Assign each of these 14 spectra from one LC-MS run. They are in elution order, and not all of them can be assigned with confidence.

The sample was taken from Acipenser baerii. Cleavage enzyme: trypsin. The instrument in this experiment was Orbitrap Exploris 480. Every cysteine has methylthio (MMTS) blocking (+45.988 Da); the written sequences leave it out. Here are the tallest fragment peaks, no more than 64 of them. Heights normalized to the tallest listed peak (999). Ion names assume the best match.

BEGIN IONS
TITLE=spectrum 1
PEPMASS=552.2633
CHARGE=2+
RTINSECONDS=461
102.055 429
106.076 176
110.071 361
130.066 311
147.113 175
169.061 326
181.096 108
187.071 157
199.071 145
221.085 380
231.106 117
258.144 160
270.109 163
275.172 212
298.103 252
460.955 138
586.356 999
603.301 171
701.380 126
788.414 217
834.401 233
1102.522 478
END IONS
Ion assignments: 147.113 y1, 275.172 y2, 586.356 y5, 701.380 y6, 788.414 y7, 187.071 b2, 258.144 y2-NH3, 169.061 b2-H2O, 298.103 b3-H2O, 102.055 a1
Top hit: EGESDPTLQK (0.98)
Molecular formula: C45H74N12O20
Cleavages seen: 6 of 9
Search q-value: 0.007
Observed mass: 1102.512 Da
Order taken from the database: E1-G2, P6-L8

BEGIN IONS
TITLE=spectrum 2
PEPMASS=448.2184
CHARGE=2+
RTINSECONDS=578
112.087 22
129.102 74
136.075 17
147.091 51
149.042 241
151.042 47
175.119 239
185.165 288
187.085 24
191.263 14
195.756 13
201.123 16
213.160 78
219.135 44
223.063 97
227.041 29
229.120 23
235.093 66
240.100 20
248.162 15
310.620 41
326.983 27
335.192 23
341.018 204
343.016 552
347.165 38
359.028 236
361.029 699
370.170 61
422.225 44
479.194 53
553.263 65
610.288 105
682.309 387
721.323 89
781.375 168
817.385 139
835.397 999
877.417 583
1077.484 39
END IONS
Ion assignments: none made
Top hit: no reliable match
Observed mass: 894.422 Da
Some peaks fit a peptide that may have been co-isolated: IVEMSTSK, 2+, precursor 447.73. Ions: 213.160 b2, 335.192 y3, 422.225 y4, 553.263 y5, 682.309 y6, 781.375 y7

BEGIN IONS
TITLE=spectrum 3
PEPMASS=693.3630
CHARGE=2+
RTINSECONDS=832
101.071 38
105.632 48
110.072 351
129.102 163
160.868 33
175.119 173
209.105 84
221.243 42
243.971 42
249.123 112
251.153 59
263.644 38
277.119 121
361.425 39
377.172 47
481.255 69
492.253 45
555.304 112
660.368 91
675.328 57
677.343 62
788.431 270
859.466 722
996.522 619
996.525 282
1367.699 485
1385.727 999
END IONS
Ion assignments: 175.119 y1, 660.368 y5, 788.431 y6, 859.466 y7, 996.522 y8, 555.304 y9++, 277.119 b2, 249.123 a2, 1385.727 precursor, 209.105 int. HA, 251.153 int. LH, 101.071 immonium Q, 110.072 immonium H
Top hit: EFLHAQEEVKR (0.98)
Molecular formula: C61H96N18O19
Cleavages seen: 6 of 10
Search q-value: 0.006
Observed mass: 1384.711 Da
Order taken from the database: E1-F2, E7-K10

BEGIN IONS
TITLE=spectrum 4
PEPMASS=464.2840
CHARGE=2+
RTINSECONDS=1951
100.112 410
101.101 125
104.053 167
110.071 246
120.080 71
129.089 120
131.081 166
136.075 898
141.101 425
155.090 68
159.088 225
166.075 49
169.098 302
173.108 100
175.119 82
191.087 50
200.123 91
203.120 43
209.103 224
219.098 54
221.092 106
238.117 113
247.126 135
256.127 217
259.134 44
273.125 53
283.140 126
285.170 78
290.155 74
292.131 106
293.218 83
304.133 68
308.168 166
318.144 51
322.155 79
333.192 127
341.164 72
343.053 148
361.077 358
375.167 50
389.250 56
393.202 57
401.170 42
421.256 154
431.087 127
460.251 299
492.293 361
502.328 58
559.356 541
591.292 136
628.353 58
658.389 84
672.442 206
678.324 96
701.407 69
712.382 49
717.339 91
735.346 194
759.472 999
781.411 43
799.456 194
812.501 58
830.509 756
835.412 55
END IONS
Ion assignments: 175.119 y1, 502.328 y4, 559.356 y5, 672.442 y6, 256.127 b3, 238.117 b3-H2O
Top hit: SPAIGTLLR (0.60); alternatively none of these (0.40)
Observed mass: 926.553 Da

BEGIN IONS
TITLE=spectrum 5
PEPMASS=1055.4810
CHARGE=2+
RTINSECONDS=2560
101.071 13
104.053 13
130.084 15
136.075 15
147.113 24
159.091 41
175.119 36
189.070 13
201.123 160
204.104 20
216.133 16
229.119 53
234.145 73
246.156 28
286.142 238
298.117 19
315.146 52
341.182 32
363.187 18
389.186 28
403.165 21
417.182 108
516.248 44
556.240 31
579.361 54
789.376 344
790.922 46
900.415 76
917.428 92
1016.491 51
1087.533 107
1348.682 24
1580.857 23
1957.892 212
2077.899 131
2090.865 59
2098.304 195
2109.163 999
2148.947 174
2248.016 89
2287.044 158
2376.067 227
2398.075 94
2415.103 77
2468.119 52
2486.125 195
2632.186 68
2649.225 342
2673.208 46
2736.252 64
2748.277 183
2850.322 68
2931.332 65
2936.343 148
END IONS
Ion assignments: none made
Top hit: unknown
Observed mass: 2108.947 Da

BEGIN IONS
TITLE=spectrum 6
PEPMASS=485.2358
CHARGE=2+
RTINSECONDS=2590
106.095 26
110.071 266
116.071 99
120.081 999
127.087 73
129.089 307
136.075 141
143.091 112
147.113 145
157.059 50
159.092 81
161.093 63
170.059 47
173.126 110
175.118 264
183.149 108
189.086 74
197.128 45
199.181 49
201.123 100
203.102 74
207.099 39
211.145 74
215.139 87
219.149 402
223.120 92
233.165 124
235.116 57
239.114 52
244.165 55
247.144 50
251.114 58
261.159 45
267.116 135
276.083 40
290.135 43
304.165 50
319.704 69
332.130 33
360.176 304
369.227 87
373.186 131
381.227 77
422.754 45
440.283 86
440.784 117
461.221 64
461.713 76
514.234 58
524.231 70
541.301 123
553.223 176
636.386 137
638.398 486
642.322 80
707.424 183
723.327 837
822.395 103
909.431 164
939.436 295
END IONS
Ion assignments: 175.118 y1, 553.223 y4, 723.327 y6, 822.395 y7, 247.144 b2, 304.165 b3, 219.149 a2, 120.081 immonium F
Top hit: FVGICTQR (0.70); alternatively none of these (0.30)
Observed mass: 968.457 Da

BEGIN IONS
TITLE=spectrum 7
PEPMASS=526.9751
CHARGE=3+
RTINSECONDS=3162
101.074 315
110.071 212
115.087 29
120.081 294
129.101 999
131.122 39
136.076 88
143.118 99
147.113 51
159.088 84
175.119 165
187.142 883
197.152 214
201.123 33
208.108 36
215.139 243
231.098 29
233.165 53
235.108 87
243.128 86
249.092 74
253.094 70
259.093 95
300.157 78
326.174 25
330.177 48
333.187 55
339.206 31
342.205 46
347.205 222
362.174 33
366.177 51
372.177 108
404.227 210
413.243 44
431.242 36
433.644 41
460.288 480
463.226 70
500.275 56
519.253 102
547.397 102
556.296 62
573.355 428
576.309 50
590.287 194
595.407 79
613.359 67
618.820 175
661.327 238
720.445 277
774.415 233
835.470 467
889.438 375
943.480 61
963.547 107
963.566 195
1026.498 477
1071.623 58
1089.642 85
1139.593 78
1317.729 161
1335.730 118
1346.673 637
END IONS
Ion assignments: none made
Top hit: unidentified
Observed mass: 1577.903 Da
Some peaks fit a peptide that may have been co-isolated: TLQPLHDLAADAASR, 3+, precursor 526.95. Ions: 175.119 y1, 215.139 b2, 333.187 y3, 404.227 y4, 519.253 y5, 590.287 y6, 661.327 y7, 774.415 y8, 889.438 y9, 1026.498 y10

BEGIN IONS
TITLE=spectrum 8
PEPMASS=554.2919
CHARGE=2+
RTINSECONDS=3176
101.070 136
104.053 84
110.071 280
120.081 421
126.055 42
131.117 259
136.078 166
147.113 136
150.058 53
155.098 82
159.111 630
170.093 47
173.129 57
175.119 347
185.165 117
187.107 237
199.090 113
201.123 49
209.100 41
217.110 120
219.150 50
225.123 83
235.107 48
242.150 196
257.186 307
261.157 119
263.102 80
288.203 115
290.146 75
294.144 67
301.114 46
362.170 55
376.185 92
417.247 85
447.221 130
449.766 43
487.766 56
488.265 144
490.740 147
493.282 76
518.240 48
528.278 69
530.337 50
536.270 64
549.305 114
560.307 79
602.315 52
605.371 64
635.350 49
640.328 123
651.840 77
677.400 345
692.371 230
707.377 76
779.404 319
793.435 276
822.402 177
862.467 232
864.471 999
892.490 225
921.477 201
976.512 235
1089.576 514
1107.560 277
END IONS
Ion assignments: 147.113 y1, 261.157 y2, 376.185 y3, 447.221 y4, 560.307 y5, 707.377 y6, 822.402 y7, 921.477 y8, 187.107 b2, 159.111 a2, 301.114 int. ADN, 362.170 int. VDF, 120.081 immonium F
Top hit: SVVDFLADNK (0.90)
Molecular formula: C49H78N12O17
Cleavages seen: 8 of 9
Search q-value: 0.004
Observed mass: 1106.569 Da
Order taken from the database: S1-V2
Apparently also in the isolation window: QSLSFQEIR, 2+, precursor 554.29. Ions: 175.119 y1, 288.203 y2, 417.247 y3, 692.371 y5, 779.404 y6, 892.490 y7

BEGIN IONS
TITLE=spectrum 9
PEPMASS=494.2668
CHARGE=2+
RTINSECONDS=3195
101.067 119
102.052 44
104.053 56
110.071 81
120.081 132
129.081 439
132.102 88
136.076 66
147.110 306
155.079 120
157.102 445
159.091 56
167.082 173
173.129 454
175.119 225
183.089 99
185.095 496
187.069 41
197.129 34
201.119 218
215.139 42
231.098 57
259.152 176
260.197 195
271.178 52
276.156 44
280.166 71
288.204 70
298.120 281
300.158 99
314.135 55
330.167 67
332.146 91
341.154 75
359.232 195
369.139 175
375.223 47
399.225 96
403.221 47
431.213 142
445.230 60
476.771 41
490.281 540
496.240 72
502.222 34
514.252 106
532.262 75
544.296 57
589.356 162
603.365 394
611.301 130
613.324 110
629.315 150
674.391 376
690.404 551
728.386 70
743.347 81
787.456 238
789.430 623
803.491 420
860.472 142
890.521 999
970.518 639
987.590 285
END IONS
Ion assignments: 175.119 y1, 288.204 y2, 215.139 b2, 330.167 b3, 514.252 b5, 271.178 y2-NH3, 197.129 b2-H2O, 496.240 b5-H2O, 159.091 immonium W
Top hit: TLDPSWLR (0.60); alternatively none of these (0.40)
Observed mass: 986.519 Da

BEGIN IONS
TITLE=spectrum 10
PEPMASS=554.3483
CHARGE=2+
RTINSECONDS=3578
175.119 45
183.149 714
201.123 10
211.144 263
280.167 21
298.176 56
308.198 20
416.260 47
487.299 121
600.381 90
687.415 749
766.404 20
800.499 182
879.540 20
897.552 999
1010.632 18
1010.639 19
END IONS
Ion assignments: 175.119 y1, 416.260 y4, 487.299 y5, 600.381 y6, 687.415 y7, 800.499 y8, 897.552 y9, 1010.639 y10, 211.144 b2, 308.198 b3, 879.540 y9-H2O, 183.149 a2, 201.123 int. IS, 280.167 int. PIS-H2O, 298.176 int. PIS
Top hit: PLPISLAAAVR (0.90)
Molecular formula: C51H90N14O13
Cleavages seen: 8 of 10
Observed mass: 1106.682 Da
Order taken from the database: A8-V10

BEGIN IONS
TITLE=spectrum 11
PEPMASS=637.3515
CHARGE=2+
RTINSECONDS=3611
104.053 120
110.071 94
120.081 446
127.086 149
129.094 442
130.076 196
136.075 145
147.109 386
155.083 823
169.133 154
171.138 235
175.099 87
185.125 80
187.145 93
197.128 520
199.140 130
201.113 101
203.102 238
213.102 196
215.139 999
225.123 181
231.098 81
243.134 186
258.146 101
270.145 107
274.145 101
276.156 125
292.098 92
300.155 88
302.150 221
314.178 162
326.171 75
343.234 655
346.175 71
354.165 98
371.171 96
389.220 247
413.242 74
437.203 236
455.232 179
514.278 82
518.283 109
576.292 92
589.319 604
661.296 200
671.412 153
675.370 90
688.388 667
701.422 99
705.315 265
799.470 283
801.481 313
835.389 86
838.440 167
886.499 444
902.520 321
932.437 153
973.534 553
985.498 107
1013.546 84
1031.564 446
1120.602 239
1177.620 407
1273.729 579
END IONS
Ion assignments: 276.156 y2, 518.283 y4, 589.319 y5, 688.388 y6, 902.520 y8, 1031.564 y9, 243.134 b2, 258.146 y2-H2O, 1013.546 y9-H2O, 225.123 b2-H2O, 354.165 b3-H2O, 215.139 a2, 300.155 int. VAE, 413.242 int. LVAE
Top hit: EIETLVAEIEK (0.90)
Molecular formula: C56H96N12O21
Cleavages seen: 6 of 10
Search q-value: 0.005
Observed mass: 1272.688 Da
Order taken from the database: E1-I2, T4-L5, E8-I9, E10-K11

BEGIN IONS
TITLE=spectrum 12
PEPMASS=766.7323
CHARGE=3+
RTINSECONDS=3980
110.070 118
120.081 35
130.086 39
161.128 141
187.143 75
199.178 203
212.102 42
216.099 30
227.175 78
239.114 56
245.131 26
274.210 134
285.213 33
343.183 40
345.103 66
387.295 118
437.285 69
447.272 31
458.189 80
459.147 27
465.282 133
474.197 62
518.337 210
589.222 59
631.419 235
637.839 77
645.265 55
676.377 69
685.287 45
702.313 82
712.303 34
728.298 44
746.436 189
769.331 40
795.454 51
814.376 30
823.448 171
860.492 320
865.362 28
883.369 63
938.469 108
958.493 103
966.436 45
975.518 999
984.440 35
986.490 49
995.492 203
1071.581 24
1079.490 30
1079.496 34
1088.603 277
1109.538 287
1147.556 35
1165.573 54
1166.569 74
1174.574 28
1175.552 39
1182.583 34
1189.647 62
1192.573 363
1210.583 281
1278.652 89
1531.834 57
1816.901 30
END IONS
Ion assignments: none made
Top hit: not identified
Observed mass: 2297.175 Da

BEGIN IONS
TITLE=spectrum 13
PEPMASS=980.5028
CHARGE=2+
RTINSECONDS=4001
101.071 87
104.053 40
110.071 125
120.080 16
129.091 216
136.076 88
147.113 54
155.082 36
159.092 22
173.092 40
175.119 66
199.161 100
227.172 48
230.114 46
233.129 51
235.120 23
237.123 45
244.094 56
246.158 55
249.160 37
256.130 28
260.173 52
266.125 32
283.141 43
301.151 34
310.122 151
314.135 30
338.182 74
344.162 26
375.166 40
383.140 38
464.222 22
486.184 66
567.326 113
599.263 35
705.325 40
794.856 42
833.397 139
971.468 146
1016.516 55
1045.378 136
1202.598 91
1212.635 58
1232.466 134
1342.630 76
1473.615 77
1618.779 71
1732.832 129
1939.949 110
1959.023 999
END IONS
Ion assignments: none made
Top hit: not identified
Observed mass: 1958.991 Da

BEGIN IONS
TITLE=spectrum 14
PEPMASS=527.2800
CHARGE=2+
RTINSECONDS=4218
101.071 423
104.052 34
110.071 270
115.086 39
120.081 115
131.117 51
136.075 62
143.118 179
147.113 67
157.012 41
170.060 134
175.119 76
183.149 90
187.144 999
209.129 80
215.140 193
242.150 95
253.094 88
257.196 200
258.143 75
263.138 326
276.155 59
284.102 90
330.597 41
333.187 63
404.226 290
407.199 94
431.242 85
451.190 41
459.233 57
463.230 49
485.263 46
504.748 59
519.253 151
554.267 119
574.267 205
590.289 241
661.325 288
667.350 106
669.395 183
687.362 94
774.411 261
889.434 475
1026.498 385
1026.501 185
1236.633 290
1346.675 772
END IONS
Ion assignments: none made
Top hit: no reliable match
Observed mass: 1052.545 Da